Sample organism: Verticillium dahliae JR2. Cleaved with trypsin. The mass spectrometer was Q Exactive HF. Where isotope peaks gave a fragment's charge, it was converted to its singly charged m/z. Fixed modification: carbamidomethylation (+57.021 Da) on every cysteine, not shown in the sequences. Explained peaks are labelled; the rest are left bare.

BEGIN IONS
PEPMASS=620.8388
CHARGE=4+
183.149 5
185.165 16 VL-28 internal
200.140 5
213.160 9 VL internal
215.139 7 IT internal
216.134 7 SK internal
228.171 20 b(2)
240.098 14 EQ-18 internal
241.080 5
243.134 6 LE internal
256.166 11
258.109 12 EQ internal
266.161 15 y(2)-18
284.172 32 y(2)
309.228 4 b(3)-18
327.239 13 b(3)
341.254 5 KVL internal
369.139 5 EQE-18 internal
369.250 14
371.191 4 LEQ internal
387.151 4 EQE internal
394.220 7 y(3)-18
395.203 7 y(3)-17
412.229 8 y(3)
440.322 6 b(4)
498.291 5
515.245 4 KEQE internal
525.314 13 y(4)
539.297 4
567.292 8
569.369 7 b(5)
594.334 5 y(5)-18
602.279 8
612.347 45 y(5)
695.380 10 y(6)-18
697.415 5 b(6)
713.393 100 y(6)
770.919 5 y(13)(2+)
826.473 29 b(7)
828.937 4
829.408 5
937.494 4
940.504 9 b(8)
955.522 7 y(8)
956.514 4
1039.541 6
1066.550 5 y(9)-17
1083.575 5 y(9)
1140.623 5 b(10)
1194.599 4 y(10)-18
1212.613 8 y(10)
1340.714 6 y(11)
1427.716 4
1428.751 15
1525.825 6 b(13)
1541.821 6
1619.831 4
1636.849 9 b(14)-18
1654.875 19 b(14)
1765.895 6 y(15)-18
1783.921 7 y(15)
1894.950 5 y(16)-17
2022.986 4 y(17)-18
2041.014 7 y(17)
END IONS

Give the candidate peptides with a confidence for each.
VKVLEQENLSKEQEITSLQHK - secure

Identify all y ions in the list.
y2, y3, y4, y5, y6, y8, y9, y10, y11, y13, y15 and y17.

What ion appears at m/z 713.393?
Ion y(6) is the peak at m/z 713.393: the last 6 residues (TSLQHK), charge 1+.